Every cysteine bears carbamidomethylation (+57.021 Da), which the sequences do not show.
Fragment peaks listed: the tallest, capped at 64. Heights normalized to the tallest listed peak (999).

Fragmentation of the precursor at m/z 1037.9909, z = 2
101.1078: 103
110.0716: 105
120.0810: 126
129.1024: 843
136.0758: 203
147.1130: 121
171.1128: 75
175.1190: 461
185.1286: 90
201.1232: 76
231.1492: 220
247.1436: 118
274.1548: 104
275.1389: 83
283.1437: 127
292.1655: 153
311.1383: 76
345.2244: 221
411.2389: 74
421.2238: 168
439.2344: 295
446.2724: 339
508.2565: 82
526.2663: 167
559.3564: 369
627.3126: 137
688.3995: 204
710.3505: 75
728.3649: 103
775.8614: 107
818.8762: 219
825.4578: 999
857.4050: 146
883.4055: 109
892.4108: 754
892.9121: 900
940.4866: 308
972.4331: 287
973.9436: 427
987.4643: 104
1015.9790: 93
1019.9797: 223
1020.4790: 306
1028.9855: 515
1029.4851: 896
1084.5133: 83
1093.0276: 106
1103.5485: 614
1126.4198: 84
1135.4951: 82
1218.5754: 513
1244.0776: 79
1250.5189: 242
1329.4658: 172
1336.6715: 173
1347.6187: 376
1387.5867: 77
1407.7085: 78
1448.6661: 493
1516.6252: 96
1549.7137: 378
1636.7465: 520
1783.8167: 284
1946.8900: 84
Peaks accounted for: 825.4578 y7; 892.9121 y15^2 13C; 1029.4851 p-NH3^2; 892.4108 y15^2; 1103.5485 y9; 1636.7465 y14; 1028.9855 p-H2O^2; 1218.5754 y10; 1448.6661 y12; 175.1190 y1; 973.9436 y16^2; 1549.7137 y13; 1347.6187 y11; 559.3564 y5; 446.2724 y4; 940.4866 y8; 439.2344 b3; 972.4331 b8; 1783.8167 y15; 1250.5189 b10; 345.2244 y3; 818.8762 y14^2; 688.3995 y6; 136.0758 immonium Y; 421.2238 b3-H2O; 526.2663 b4; 292.1655 b2; 857.4050 b7; 627.3126 b5; 283.1437 internal YF-CO; 120.0810 immonium F; 883.4055 y15-H2O^2; 110.0716 immonium H; 274.1548 b2-H2O; 728.3649 b6; 101.1078 a1; 1516.6252 b12; 1946.8900 y16; 275.1389 b2-NH3; 1135.4951 b9; 508.2565 b4-H2O; 1387.5867 b11; 311.1383 internal YF; 171.1128 internal GL; 710.3505 b6-H2O; 411.2389 a3
Top candidate: KYFSTTEDYDHEITGLR, probability 0.99
Modified residues: none
Chemical formula: C92H135N23O32
Backbone bonds with an ion: 15 of 16
Source protein: Pancreatic adenocarcinoma up-regulated factor (ZG16B, Q96DA0)
Protein's organism: Homo sapiens
Measured neutral mass: 2073.967 Da
Residues whose order the peaks leave open: G15-L16

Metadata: Taxonomy: Homo sapiens. Conditions of this sample: material: saliva; clinical group: healthy; fraction: 6. The fragmentation method was HCD.